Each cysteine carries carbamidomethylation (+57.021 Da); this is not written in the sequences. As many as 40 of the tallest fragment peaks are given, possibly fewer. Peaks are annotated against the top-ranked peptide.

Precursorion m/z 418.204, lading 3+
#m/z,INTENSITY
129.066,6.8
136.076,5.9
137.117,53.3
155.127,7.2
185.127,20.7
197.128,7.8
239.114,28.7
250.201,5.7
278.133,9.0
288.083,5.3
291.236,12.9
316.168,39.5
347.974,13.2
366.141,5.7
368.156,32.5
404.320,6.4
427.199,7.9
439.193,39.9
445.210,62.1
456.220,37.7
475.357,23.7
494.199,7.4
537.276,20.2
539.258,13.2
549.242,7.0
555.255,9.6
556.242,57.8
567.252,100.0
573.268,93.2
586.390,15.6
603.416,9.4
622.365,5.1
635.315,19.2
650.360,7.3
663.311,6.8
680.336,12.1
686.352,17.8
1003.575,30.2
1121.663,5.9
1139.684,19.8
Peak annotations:
- 185.13: y1 +R[+10.0083]
- 316.17: y2 +M
- 445.21: y3 +E
- 573.27: y4 +Q
- 686.35: y5 +I
- 239.11: b2 +TH
- 368.16: b3 +E
- 439.19: b4 +A
- 567.25: b5 +Q
- 680.34: b6 +I
- 427.20: y3-18
- 555.26: y4-18
- 556.24: y4-17
- 278.13: y4-18^2
- 549.24: b5-18
- 663.31: b6-17
- 539.26: a5
Proposed peptide: THEAQIQEMR[+10.0083]
Confidence: 99%
Modified residues: a heavy SILAC label on R10; Monoisotopic mass: 1251.5905 Da; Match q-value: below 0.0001; Taxon: Homo sapiens; Measured neutral mass: 1251.590 Da

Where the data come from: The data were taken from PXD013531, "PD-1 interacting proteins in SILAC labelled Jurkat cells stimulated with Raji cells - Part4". The origin of the sample is Homo sapiens. Sample conditions: strain: Jurkat T cells with heavy-labelled Raji B cells; material: PD-1-OST affinity-purified complexes from cell lysate; extract: Strep-Tactin affinity purification. Digested with trypsin. Acquired on Orbitrap Fusion Lumos. The software merged each recognised isotope cluster into one peak at charge 1.